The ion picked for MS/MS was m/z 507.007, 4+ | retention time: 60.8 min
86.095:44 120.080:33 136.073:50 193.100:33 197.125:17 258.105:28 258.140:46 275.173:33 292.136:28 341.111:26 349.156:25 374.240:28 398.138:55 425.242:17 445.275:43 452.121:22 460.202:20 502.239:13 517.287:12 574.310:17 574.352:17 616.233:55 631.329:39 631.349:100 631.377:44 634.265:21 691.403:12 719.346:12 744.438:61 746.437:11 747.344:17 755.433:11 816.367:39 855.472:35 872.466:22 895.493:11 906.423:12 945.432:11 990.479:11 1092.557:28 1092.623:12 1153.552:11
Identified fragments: 86.10 = imm(L/I), 120.08 = imm(F), 136.07 = imm(Y), 258.14 = y2-NH3+, 275.17 = y2+, 341.11 = b3-H2O+, 374.24 = y3+, 398.14 = b4-H2O+, 445.28 = y4+, 574.31 = y5+, 616.23 = b6-H2O+, 631.33 = y12-NH3++, 631.35 = y6+, 744.44 = y7+, 747.34 = b7+, 816.37 = b8-H2O+, 855.47 = y8-NH3+, 872.47 = y8+, 1092.56 = y10+
Call: EDNGAFLSVGYQIGEAVQK (99%)
Modified residues: none | Molecular formula: C89H137N23O31 | Bond coverage: 9 of 18 | Specificity: one end was not made by the enzyme | Residues whose order the peaks leave open: E1-L7, S8-V9, G10-Y11, Q18-K19

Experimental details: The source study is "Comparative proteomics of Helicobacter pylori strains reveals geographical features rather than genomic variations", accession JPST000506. The sample: organism: Helicobacter pylori. Protease used: trypsin.